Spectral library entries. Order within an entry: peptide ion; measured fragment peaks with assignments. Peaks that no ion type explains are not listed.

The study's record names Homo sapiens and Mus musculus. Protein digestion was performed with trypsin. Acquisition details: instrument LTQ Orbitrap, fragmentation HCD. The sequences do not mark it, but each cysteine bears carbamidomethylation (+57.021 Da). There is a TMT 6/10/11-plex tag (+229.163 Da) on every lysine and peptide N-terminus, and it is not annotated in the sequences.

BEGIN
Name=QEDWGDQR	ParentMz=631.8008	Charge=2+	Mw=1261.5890
#ProductMz;RelativeIntensity;annotation
112.087;3;imm(R-17)
157.108;3;y1-18
158.092;5;y1-17
159.091;9;imm(W)
175.119;21;y1
230.170;23;intact tag
244.092;2;DQ internal
285.167;7;y2-18
286.151;18;y2-17
303.177;100;y2
330.234;8;a1
358.229;12;b1
359.134;2;DWG internal
401.177;2;y3-17
458.198;2;y4-17
459.276;5;a2
475.225;2;y4
487.271;10;b2
585.271;2;b3-17
602.298;46;b3
644.277;3;y5-17
661.304;26;y5
760.382;4;a4
776.330;4;y6
788.376;5;b4
845.398;7;b5
905.372;2;y7
960.425;22;b6
END
Probability: 99%

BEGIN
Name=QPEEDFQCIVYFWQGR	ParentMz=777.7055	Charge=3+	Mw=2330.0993
#ProductMz;RelativeIntensity;annotation
120.080;48;imm(F)
133.043;11;imm(C(cam))
136.075;17;imm(Y)
158.092;9;y1-17
159.091;17;imm(W)
175.118;19;y1
185.164;7;IV-28 internal
213.159;12;IV internal
227.065;4;ED-18 internal
227.102;5;PE internal
230.169;35;intact tag
232.140;10;y2
235.143;6;VY-28 internal
245.076;4;ED internal
246.126;9;CI-28 internal
263.138;7;VY internal
274.121;5;CI internal
276.134;6;FQ internal
283.143;5;YF-28 internal
306.160;7;FW-28 internal
311.138;4;YF internal
315.144;6;WQ internal
330.233;12;a1
334.154;5;FW internal
343.172;5;y3-17
358.228;46;b1
360.198;8;y3
376.222;5;IVY internal
471.171;6;PEED internal
529.251;4;y4-17
546.277;19;y4
584.323;17;b3
693.345;24;y5
713.365;17;b4
810.380;5;b5-18
828.392;100;b5
856.407;40;y6
947.465;6;a6
955.475;33;y7
975.460;23;b6
1068.559;13;y8
1075.523;4;a7
1103.519;17;b7
1228.588;13;y9
1263.548;5;b8
END
Probability: 99%

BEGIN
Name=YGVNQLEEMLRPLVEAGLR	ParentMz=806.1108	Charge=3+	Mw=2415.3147
#ProductMz;RelativeIntensity;annotation
112.087;8;imm(R-17)
136.076;9;imm(Y)
158.092;26;y1-17
175.119;92;y1
183.149;14;PL-28 internal
211.144;20;PL internal
230.170;91;intact tag
243.109;19;NQ internal
259.092;10;EE internal
271.176;11;y2-17
310.213;9;PLV internal
328.198;12;y3-17
365.239;20;a1
393.234;27;b1
399.235;10;y4-17
416.262;74;y4
439.255;10;PLVE internal
450.256;44;b2
521.330;18;a3
545.305;13;y5
549.325;44;b3
627.871;14;y11^2+
628.372;16;y11^2+ 13C
644.373;13;y6
663.368;40;b4
692.392;15;y12^2+
692.894;19;y12^2+ 13C
763.431;11;a5
791.426;60;b5
837.487;9;y8-17
854.510;100;y8
887.484;10;b6-17
904.510;17;b6
993.584;15;y9-17
1001.039;9;b15^2+
1012.552;10;y18^2+
1033.552;20;b7
1106.668;13;y10-17
1162.594;22;b8
1237.707;9;y11-17
1238.710;9;y11-17 13C
1366.748;9;y12-17
1367.751;11;y12-17 13C
1495.792;9;y13-17
1496.794;12;y13-17 13C
END
Probability: 99%

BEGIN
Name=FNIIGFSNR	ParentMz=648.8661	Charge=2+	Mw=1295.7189
#ProductMz;RelativeIntensity;annotation
112.087;7;imm(R-17)
120.081;36;imm(F)
158.092;14;y1-17
175.119;59;y1
200.139;8;NI-28 internal
228.134;8;NI internal
230.170;100;intact tag
272.135;11;y2-17
349.243;16;a1
359.167;7;y3-17
377.239;21;b1
463.286;6;a2
491.281;43;b2
576.370;25;a3
580.283;16;y5
604.365;46;b3
640.352;12;parent-17^2+
693.367;20;y6
717.448;21;b4
774.470;37;b5
806.451;12;y7
893.543;11;a6
903.466;6;y8-17
920.492;24;y8
921.538;7;b6
END
Probability: 99%

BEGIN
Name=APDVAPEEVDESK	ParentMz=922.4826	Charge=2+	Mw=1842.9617
#ProductMz;RelativeIntensity;annotation
169.096;2;AP internal
185.091;4;PD-28 internal
199.107;5;PE-28 internal
213.086;22;PD internal
227.102;10;PE internal
230.169;100;intact tag
273.211;33;a1
298.139;2;APE internal
301.206;37;b1
312.154;13;PDV internal
356.144;14;PEE internal
376.275;13;y1
383.191;5;PDVA internal
427.181;2;APEE internal
455.212;4;PEEV internal
463.307;18;y2
513.286;74;b3
570.238;6;PEEVD internal
574.339;5;y3-18
584.358;5;a4
592.349;21;y3
612.354;21;b4
655.396;5;a5
683.390;16;b5
707.375;12;y4
806.443;8;y5
909.485;2;b7
917.476;2;y6-18
935.486;6;y6
1010.532;2;a8
1038.526;4;b8
1064.527;3;y7
1143.570;3;y8-18
1161.580;25;y8
1232.617;7;y9
1252.622;3;b10
1331.684;4;y10
1543.762;5;y12
END
Probability: 99%